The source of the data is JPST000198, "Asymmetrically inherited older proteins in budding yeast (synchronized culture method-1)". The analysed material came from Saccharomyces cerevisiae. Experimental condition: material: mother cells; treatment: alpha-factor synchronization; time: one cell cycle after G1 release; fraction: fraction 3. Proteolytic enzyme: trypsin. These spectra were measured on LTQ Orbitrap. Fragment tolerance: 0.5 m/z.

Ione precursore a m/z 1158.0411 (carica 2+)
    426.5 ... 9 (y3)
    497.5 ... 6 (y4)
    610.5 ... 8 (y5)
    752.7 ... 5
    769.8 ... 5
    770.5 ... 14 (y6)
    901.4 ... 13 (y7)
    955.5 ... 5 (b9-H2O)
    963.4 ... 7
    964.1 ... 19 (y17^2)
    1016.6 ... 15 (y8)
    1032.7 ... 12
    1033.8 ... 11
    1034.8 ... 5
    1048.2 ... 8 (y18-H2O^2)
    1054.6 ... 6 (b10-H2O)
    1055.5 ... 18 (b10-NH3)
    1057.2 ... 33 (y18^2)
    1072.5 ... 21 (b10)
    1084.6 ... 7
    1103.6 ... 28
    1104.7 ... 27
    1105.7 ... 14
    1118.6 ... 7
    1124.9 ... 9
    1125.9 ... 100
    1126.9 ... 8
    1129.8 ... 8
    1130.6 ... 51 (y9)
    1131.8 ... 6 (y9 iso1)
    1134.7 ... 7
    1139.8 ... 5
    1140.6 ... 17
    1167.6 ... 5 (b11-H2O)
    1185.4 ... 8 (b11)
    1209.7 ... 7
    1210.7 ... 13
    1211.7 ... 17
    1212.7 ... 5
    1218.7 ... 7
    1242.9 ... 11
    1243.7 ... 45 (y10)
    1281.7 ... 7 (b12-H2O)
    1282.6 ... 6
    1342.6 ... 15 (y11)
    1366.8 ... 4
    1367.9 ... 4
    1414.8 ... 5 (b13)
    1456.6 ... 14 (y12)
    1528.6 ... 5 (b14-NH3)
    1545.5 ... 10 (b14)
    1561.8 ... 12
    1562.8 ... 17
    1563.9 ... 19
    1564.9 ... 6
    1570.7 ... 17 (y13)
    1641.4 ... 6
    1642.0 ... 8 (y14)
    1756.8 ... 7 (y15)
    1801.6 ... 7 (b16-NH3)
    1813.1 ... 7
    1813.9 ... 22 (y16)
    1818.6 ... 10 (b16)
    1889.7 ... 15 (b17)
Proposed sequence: MAWIGDANNVINDMC(+57.02)IAC(+57.02)LK(+6.02)
Match probability: 0.99
Formula: C91[13C]6H157N27O30S4
Calculated monoisotopic mass: 2314.0674 Da
Precursor mass error: +0.1 ppm
Intensity explained: 51%
Backbone bonds with an ion: 16 of 19
From protein: Ornithine carbamoyltransferase (ARG3, P05150)
Organism: Saccharomyces cerevisiae
Order not shown by the fragments: M1-A2, C18-K20